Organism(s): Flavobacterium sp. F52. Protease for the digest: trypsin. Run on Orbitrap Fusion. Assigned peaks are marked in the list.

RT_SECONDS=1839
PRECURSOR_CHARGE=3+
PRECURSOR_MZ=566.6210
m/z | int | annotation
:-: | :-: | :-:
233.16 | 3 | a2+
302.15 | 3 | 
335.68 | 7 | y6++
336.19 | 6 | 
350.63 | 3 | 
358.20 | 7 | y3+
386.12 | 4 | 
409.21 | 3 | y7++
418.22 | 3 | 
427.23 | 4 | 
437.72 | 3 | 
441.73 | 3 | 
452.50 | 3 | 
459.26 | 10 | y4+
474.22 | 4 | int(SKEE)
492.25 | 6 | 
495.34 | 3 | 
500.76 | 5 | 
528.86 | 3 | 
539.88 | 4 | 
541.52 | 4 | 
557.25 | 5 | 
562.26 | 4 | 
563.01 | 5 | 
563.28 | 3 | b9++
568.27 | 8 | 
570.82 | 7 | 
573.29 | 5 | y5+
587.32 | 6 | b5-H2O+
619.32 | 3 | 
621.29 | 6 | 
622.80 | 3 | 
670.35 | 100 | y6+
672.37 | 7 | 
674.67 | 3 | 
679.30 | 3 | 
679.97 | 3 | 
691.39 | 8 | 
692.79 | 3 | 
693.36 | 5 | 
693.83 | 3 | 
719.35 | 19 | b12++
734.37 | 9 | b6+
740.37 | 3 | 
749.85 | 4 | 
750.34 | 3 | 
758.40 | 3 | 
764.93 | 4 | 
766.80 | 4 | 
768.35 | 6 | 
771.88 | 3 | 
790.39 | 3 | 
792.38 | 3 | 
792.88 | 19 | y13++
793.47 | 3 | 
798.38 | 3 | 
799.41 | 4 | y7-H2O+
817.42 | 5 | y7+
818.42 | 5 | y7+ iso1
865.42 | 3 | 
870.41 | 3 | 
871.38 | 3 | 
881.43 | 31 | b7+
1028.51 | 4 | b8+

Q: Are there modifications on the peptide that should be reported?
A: The answer is no.

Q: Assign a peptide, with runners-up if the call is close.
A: {"LFSKEEFFPNTPNK": 0.99}

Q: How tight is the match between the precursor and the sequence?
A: That is an error of -2.9 ppm, since the calculated m/z is 566.6226.

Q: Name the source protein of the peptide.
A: NADH-quinone oxidoreductase subunit H (nqo8, A0AAC9CYH9, Flavobacterium anhuiense), residues 62 to 75.

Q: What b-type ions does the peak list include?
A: b6, b7, b8, b9 and b12.